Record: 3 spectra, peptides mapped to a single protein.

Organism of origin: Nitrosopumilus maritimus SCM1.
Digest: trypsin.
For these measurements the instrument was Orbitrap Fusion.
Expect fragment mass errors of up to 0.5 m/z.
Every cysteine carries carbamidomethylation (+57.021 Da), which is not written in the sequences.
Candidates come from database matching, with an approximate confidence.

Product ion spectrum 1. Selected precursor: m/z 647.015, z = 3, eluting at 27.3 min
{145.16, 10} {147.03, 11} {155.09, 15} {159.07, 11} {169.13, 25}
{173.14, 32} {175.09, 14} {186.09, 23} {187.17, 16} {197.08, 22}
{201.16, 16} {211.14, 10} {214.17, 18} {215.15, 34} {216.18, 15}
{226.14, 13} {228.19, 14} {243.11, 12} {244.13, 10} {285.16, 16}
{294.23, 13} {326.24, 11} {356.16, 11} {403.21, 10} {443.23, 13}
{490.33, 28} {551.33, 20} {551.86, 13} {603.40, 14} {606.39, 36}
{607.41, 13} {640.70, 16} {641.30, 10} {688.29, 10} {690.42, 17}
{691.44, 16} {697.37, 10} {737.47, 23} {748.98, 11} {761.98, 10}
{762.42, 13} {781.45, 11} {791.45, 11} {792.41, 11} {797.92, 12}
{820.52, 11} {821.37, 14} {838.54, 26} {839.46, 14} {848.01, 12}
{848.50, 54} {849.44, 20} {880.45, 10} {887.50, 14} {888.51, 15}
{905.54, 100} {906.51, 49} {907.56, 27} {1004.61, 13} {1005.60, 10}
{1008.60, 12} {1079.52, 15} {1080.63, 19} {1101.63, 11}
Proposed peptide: INQSPLGAGPVGGTSISIDR (0.99)
Peak assignments: 905.54 = y9, 848.50 = y8, 906.51 = y9 isotope, 606.39 = y13-H2O^2+, 490.33 = y4, 838.54 = b9, 849.44 = y8 isotope, 551.33 = y11^2+, 690.42 = y6, 888.51 = y9-NH3, 887.50 = y9-H2O, 839.46 = b9 isotope, 228.19 = b2, 175.09 = y1, 603.40 = y5, 1004.61 = y10, 443.23 = b4, 820.52 = b9-H2O, 791.45 = y7, 748.98 = y16^2+, 1101.63 = y11, 356.16 = b3, 781.45 = b8, 211.14 = b2-NH3, 1005.60 = y10 isotope, 403.21 = y3, 641.30 = precursor-H2O^3+

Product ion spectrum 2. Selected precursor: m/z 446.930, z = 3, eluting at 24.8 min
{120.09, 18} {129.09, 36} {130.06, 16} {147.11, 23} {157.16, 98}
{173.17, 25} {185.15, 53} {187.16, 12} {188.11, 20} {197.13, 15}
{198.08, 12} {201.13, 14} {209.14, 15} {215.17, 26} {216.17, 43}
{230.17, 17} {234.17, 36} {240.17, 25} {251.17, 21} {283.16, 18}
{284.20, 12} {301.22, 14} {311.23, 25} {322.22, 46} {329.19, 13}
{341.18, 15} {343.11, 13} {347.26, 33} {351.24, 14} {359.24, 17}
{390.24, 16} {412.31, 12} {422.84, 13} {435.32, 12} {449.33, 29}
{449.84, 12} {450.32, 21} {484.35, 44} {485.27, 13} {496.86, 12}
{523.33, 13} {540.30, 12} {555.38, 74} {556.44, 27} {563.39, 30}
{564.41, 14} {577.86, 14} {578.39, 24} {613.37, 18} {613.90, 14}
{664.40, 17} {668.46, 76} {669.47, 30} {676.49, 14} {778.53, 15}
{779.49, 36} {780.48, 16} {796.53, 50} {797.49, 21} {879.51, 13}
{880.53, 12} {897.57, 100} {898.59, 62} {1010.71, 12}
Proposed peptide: IAGSLTQLAHLSK (0.99)
Peak assignments: 897.57 = y8, 157.16 = a2, 668.46 = y6, 555.38 = y5, 898.59 = y8 isotope, 185.15 = b2, 796.53 = y7, 484.35 = y4, 216.17 = y2-H2O, 129.09 = y1-H2O, 234.17 = y2, 347.26 = y3, 669.47 = y6 isotope, 449.33 = y8^2+, 556.44 = y5 isotope, 311.23 = b4-H2O, 147.11 = y1, 797.49 = y7 isotope, 613.37 = y12^2+, 778.53 = y7-H2O, 301.22 = a4, 577.86 = y11^2+, 485.27 = y4 isotope, 329.19 = b4, 496.86 = b10^2+ or y9-H2O^2+, 1010.71 = y9

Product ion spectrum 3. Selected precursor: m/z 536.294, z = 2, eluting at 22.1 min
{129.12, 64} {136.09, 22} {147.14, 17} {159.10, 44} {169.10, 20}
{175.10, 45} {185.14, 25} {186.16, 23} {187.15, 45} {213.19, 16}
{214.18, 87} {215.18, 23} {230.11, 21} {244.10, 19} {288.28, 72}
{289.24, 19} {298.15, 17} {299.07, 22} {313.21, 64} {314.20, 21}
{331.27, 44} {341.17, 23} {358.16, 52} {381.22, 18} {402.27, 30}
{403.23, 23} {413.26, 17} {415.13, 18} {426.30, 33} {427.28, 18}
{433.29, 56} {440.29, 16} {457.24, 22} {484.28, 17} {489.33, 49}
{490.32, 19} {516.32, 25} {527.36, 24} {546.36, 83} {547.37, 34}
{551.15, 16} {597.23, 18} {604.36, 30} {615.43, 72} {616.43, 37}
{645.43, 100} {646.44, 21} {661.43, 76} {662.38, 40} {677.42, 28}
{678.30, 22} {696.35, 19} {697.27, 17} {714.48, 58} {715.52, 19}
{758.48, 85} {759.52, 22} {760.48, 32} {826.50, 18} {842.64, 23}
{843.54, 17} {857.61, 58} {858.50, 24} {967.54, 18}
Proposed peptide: NDQVVLDIR (0.99)
Peak assignments: 288.28 = y2, 615.43 = y5, 714.48 = y6, 358.16 = b3, 175.10 = y1, 616.43 = y5 isotope, 516.32 = y4, 527.36 = precursor-H2O^2+, 842.64 = y7, 341.17 = b3-NH3, 403.23 = y3, 457.24 = b4, 230.11 = b2, 715.52 = y6 isotope, 440.29 = b4-NH3

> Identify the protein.
Argininosuccinate lyase (argH, A9A331).

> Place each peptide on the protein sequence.
NDQVVLDIR (104-112), INQSPLGAGPVGGTSISIDR (184-203), IAGSLTQLAHLSK (381-393).

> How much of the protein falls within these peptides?
Of the 485 residues in the protein, the peptides cover 42, or 9%.